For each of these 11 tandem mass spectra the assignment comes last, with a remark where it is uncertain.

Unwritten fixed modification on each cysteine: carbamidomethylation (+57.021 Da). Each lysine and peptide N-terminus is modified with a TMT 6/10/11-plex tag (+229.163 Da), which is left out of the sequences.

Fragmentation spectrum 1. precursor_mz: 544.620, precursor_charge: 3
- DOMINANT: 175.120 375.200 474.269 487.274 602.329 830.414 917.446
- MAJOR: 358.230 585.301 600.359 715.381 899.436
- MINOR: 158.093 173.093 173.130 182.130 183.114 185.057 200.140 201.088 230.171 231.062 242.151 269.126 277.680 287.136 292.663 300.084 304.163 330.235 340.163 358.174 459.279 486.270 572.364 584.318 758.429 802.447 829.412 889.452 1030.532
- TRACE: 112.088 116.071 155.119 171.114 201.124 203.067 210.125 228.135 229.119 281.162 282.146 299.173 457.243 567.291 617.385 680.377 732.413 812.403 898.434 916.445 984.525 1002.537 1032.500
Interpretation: QELN[Deamidated]DSLQVAER, probability 0.99
Elemental formula: C65[13C]4H115N18[15N]O26 | Measured neutral mass: 1630.838 Da
Peaks accounted for: 112.088 immonium R-NH3, 158.093 y1-NH3, 171.114 int VA, 173.093 int AE-CO, 173.130 int SL-CO, 175.120 y1, 183.114 int SL-H2O, 185.057 int DS-H2O, 200.140 int QV-CO, 201.088 int AE, 201.124 int SL, 203.067 int DS, 228.135 int QV, 229.119 int LN[Deamidated], 230.171 whole tag, 231.062 int N[Deamidated]D, 242.151 int LQ, 287.136 y2-NH3, 292.663 y5-H2O^2, 299.173 int QVA, 304.163 y2, 330.235 a1, 358.174 y3-NH3, 358.230 b1, 375.200 y3, 457.243 y4-NH3, 459.279 a2, 474.269 y4, 487.274 b2, 572.364 a3, 584.318 y5-H2O, 585.301 y5-NH3, 600.359 b3, 602.329 y5, 715.381 b4, 802.447 y7, 812.403 b5-H2O, 830.414 b5, 889.452 a6, 899.436 b6-H2O, 917.446 b6, 1002.537 a7, 1030.532 b7, 1032.500 y9

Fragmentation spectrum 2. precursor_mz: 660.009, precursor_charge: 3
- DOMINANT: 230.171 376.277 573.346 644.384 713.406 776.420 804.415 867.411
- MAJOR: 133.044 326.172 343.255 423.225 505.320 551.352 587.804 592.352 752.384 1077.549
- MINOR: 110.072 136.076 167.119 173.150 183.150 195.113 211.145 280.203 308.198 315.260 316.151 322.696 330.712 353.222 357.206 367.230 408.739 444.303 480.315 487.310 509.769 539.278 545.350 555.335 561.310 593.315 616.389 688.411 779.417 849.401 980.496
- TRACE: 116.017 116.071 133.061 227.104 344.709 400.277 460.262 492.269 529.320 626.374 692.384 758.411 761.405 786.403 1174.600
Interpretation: ITEACPPLN[Deamidated]CSEK, probability 0.99
Elemental formula: C78[13C]8H142N18[15N]2O28S2 | Measured neutral mass: 1977.005 Da
Peaks accounted for: 133.044 immonium C(cam), 167.119 int PP-CO, 183.150 int PL-CO, 195.113 int PP, 211.145 int PL, 230.171 whole tag, 308.198 int PPL, 315.260 a1, 326.172 int PLN[Deamidated], 343.255 b1, 376.277 y1, 423.225 int PPLN[Deamidated], 444.303 b2, 487.310 y2-H2O, 505.320 y2, 539.278 y7^2, 545.350 a3, 555.335 b3-H2O, 573.346 b3, 587.804 y8^2, 592.352 y3, 616.389 a4, 626.374 b4-H2O, 644.384 b4, 752.384 y4, 776.420 a5, 786.403 b5-H2O, 804.415 b5, 849.401 y5-H2O, 867.411 y5, 980.496 y6, 1077.549 y7, 1174.600 y8

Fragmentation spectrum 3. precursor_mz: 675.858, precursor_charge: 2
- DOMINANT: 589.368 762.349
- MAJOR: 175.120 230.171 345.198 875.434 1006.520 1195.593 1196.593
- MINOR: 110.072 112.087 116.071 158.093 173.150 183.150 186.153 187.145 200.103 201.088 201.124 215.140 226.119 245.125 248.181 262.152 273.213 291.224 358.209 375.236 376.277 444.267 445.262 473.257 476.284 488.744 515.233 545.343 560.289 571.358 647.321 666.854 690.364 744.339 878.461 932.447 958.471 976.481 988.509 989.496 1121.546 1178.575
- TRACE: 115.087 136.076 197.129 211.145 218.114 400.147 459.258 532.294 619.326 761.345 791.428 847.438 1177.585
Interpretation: DQSSN[Deamidated]ITLSR, probability 0.99
Elemental formula: C52[13C]4H96N15[15N]O22 | Measured neutral mass: 1349.701 Da
Peaks accounted for: 112.087 immonium R-NH3, 158.093 y1-NH3, 175.120 y1, 187.145 int IT-CO, 197.129 int IT-H2O, 201.124 int LS, 215.140 int IT, 230.171 whole tag, 245.125 y2-NH3, 262.152 y2, 345.198 b1, 358.209 y3-NH3, 375.236 y3, 445.262 a2, 459.258 y4-NH3, 473.257 b2, 476.284 y4, 532.294 a3, 560.289 b3, 571.358 y5-H2O, 589.368 y5, 619.326 a4, 647.321 b4, 666.854 precursor-H2O^2, 744.339 b5-H2O, 762.349 b5, 791.428 y7, 847.438 a6, 875.434 b6, 878.461 y8, 958.471 b7-H2O, 976.481 b7, 988.509 y9-H2O, 989.496 y9-NH3, 1006.520 y9

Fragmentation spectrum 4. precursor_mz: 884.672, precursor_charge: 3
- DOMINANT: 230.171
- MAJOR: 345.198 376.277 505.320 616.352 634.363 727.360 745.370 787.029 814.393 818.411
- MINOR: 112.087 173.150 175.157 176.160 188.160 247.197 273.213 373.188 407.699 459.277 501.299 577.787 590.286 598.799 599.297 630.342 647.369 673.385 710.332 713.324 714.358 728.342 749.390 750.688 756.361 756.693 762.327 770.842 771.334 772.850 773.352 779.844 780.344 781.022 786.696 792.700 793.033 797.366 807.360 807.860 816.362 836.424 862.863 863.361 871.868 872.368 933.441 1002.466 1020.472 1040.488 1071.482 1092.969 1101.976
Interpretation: DREDS[Phospho]PERCS[Phospho]DS[Phospho]DEEK, probability 0.99
Elemental formula: C89[13C]8H159N26[15N]2O50P3S | Measured neutral mass: 2650.994 Da
Peaks accounted for: 112.087 immonium R-NH3, 230.171 whole tag, 345.198 b1, 373.188 b4^2, 376.277 y1, 407.699 b5-H3PO4^2, 501.299 b2, 505.320 y2, 598.799 b8-H3PO4^2, 599.297 b8-H3PO4^2 isotope, 616.352 y3-H2O, 630.342 b3, 634.363 y3, 727.360 b4-H2O, 728.342 b4-NH3, 745.370 b4, 749.390 y4, 814.393 b5-H3PO4, 818.411 y5-H3PO4, 933.441 y6-H3PO4, 1040.488 b7-H3PO4

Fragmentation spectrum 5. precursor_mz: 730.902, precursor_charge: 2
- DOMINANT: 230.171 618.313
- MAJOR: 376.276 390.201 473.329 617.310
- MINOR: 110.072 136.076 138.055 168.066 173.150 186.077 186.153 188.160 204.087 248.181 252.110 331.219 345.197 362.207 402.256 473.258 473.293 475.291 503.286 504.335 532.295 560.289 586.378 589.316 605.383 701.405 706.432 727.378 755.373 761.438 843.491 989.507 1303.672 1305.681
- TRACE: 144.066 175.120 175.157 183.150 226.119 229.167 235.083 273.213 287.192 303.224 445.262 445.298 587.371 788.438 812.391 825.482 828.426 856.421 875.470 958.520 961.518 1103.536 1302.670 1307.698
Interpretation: CLN[Deamidated]HTTQK, probability 0.99
Elemental formula: C56[13C]8H107N15[15N]2O19S | Measured neutral mass: 1459.789 Da
Peaks accounted for: 110.072 immonium H, 230.171 whole tag, 362.207 a1, 376.276 y1, 390.201 b1, 475.291 a2, 503.286 b2, 504.335 y2, 587.371 y3-H2O, 605.383 y3, 618.313 b3, 706.432 y4, 727.378 a4, 755.373 b4, 825.482 y5-H2O, 828.426 a5, 843.491 y5, 856.421 b5, 958.520 y6

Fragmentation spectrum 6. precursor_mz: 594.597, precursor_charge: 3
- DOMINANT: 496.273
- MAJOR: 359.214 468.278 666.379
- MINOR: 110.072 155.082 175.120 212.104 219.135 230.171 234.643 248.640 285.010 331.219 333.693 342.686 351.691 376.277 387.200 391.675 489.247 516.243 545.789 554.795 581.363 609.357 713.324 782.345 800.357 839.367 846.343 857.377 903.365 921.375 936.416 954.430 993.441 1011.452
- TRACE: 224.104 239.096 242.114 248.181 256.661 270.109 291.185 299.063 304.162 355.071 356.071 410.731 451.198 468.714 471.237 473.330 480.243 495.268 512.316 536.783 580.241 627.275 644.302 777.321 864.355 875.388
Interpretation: EHLGPGSS[Phospho]QEM[Oxidation]ER, probability 0.70; EHLGPGS[Phospho]SQEM[Oxidation]ER, probability 0.30
The site of the modification is ambiguous.
Measured neutral mass: 1780.769 Da
Peaks accounted for, taking the likeliest candidate: 110.072 immonium H, 155.082 int GP, 175.120 y1, 212.104 int GPG, 224.104 int PGS-H2O, 230.171 whole tag, 242.114 int PGS, 248.640 b2^2, 304.162 y2, 331.219 a1, 333.693 b4^2, 359.214 b1, 387.200 y3-CH4SO, 410.731 b6^2, 451.198 y3, 468.278 a2, 496.273 b2, 516.243 y4-CH4SO, 580.241 y4, 581.363 a3, 609.357 b3, 644.302 y5-CH4SO, 666.379 b4, 777.321 y6-H3PO4, 864.355 y7-H3PO4, 921.375 y8-H3PO4

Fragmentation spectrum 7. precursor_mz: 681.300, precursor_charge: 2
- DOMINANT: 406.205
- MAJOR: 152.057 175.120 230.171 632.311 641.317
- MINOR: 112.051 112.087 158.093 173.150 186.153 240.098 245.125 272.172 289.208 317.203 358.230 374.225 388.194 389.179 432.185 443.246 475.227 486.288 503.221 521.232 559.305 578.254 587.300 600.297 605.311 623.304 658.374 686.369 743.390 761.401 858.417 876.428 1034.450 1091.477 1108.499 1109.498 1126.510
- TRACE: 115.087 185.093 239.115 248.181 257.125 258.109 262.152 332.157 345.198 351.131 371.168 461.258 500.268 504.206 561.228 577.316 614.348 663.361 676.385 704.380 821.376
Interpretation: SGS[Phospho]GSVGN[Deamidated]GSSR, probability 0.65; SGSGS[Phospho]VGN[Deamidated]GSSR, probability 0.35
The site of the modification is ambiguous.
Measured neutral mass: 1360.585 Da
Peaks accounted for, taking the likeliest candidate: 112.087 immonium R-NH3, 158.093 y1-NH3, 175.120 y1, 230.171 whole tag, 245.125 y2-NH3, 262.152 y2, 289.208 a1, 317.203 b1, 332.157 y3-NH3, 374.225 b2, 388.194 y4-H2O, 389.179 y4-NH3, 406.205 y4, 443.246 b3-H3PO4, 500.268 b4-H3PO4, 503.221 y5-H2O, 504.206 y5-NH3, 521.232 y5, 561.228 y6-NH3, 578.254 y6, 587.300 b5-H3PO4, 632.311 precursor-H3PO4^2, 686.369 b6-H3PO4, 743.390 b7-H3PO4, 821.376 y9, 858.417 b8-H3PO4

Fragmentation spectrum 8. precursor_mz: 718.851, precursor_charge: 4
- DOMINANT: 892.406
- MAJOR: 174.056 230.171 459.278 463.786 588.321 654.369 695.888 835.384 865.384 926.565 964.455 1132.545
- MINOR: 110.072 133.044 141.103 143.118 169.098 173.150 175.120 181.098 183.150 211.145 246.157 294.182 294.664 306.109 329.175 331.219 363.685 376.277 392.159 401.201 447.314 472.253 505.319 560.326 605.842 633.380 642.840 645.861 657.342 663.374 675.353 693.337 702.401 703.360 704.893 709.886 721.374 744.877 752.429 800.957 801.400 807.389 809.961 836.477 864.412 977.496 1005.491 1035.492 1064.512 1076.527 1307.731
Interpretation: TQESCGIAPLT[Phospho]PSQS[Phospho]PKPEAR, probability 0.80; TQESCGIAPLT[Phospho]PS[Phospho]QSPKPEAR, probability 0.15
The site of the modification is ambiguous.
Measured neutral mass: 2871.375 Da
Peaks accounted for, taking the likeliest candidate: 133.044 immonium C(cam), 141.103 int AP-CO, 169.098 int AP, 175.120 y1, 183.150 int PL-CO, 211.145 int PL, 230.171 whole tag, 246.157 y2, 331.219 b1, 392.159 int PLT[Phospho], 459.278 b2, 463.786 y6^2, 472.253 y4, 560.326 a3, 588.321 b3, 605.842 y9-H3PO4^2, 654.369 y10-H3PO4^2, 657.342 b4-H2O, 675.353 b4, 703.360 y10^2, 744.877 y11-H3PO4^2, 807.389 a5, 835.384 b5, 864.412 a6, 892.406 b6, 926.565 y6, 977.496 a7, 1005.491 b7, 1076.527 b8, 1307.731 y10-H3PO4

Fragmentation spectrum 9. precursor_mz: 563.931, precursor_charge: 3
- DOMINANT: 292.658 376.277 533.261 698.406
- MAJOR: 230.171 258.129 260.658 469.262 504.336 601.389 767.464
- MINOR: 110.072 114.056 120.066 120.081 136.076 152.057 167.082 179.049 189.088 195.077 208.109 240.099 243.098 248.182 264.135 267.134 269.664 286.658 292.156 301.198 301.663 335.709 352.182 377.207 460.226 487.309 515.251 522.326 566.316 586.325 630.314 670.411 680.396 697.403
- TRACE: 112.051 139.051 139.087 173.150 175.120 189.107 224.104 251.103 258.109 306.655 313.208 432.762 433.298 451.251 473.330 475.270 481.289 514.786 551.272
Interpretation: M[Oxidation]SS[Phospho]PPPS[Phospho]PQK, probability 0.85; M[Oxidation]S[Phospho]SPPPS[Phospho]PQK, probability 0.15
The site of the modification is ambiguous.
Elemental formula: C61[13C]8H116N14[15N]2O26P2S | Measured neutral mass: 1688.771 Da
Peaks accounted for, taking the likeliest candidate: 230.171 whole tag, 301.198 y3^2, 335.709 y4-H3PO4^2, 376.277 y1, 377.207 b1, 432.762 y6-H3PO4^2, 481.289 y7-H3PO4^2, 487.309 y2-NH3, 504.336 y2, 533.261 b3-H3PO4, 601.389 y3, 630.314 b4-H3PO4, 670.411 y4-H3PO4, 767.464 y5-H3PO4

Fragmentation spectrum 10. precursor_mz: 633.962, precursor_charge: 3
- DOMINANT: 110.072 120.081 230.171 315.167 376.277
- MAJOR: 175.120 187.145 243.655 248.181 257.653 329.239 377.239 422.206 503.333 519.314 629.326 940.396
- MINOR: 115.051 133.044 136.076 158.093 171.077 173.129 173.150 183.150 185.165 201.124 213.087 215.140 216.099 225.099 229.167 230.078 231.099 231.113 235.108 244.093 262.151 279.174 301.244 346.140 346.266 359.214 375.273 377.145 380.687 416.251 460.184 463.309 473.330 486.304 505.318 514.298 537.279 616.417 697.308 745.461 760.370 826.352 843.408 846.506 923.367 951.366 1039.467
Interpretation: FHN[Deamidated]MTVNECFQSR, probability 0.99
Elemental formula: C78[13C]4H123N22[15N]O25S2 | Measured neutral mass: 1898.864 Da
Peaks accounted for: 110.072 immonium H, 120.081 immonium F, 133.044 immonium C(cam), 158.093 y1-NH3, 173.129 int TV-CO, 175.120 y1, 201.124 int TV, 216.099 int QS, 230.171 whole tag, 244.093 int NE, 257.653 b2^2, 262.151 y2, 315.167 b3^2, 377.239 b1, 380.687 b4^2, 422.206 b5-H2O^2, 486.304 a2, 514.298 b2, 537.279 y4, 629.326 b3, 697.308 y5, 760.370 b4, 826.352 y6, 843.408 b5-H2O, 923.367 y7-NH3, 940.396 y7, 1039.467 y8

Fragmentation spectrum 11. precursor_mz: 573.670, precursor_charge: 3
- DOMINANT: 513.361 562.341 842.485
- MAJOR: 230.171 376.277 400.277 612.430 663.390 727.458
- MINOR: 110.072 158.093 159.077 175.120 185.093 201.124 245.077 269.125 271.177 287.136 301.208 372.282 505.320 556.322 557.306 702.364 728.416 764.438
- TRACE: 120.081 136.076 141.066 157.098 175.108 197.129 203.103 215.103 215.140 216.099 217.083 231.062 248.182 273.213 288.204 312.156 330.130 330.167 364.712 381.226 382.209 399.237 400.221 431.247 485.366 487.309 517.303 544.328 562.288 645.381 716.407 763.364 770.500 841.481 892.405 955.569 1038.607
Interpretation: AVLVN[Deamidated]N[Deamidated]ITTGEK, probability 0.99
Elemental formula: C70[13C]8H133N15[15N]2O25 | Measured neutral mass: 1717.988 Da
Peaks accounted for: 141.066 int TG-H2O, 159.077 int TG, 175.108 int TT-CO, 185.093 int TT-H2O, 197.129 int IT-H2O, 203.103 int TT, 215.103 int VN[Deamidated], 215.140 int IT, 230.171 whole tag, 231.062 int N[Deamidated]N[Deamidated], 273.213 a1, 301.208 b1, 312.156 int N[Deamidated]IT-H2O, 330.130 int VN[Deamidated]N[Deamidated], 330.167 int N[Deamidated]IT, 372.282 a2, 376.277 y1, 400.277 b2, 485.366 a3, 487.309 y2-H2O, 505.320 y2, 513.361 b3, 544.328 y3-H2O, 562.341 y3, 612.430 b4, 645.381 y4-H2O, 663.390 y4, 727.458 b5, 764.438 y5, 842.485 b6, 955.569 b7, 1038.607 b8-H2O

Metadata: Sample: Mus musculus. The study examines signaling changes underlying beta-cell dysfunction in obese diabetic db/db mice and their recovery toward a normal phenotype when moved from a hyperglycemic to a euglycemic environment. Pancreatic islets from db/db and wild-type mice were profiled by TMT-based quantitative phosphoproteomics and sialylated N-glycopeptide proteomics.